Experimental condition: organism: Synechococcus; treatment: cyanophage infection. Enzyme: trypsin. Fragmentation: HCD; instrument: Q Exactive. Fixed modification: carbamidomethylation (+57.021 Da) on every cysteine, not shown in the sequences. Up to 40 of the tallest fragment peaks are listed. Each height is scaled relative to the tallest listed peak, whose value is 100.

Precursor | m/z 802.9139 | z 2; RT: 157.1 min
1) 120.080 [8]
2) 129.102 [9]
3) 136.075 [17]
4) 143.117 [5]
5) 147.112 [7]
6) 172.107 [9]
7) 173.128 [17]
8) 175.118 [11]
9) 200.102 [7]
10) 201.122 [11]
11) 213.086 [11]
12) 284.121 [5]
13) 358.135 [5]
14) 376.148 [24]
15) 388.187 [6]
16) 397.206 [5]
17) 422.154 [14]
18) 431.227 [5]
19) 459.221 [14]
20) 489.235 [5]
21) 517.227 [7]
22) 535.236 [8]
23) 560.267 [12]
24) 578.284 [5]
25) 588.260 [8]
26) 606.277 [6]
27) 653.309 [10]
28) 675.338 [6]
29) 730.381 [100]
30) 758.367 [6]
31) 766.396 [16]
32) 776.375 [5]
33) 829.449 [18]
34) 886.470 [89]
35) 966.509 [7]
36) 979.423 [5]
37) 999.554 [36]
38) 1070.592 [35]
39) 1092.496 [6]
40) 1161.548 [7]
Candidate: ET[Formyl]YIALGVPTQSAAR
Confidence: 25%
Other possibilities: [Formyl]-ETYIALGVPTQSAAR (prob. 5%)
Positional isomers that this scan does not fully resolve.
Ions assigned (first sequence): 730.38 is y7, 886.47 is y9, 999.55 is y10, 1070.59 is y11, 829.45 is y8, 136.08 is imm Y, 422.15 is b3, 175.12 is y1, 535.24 is b4, 588.26 is b5-H2O, 517.23 is b4-H2O, 758.37 is b7-H2O, 606.28 is b5, 776.38 is b7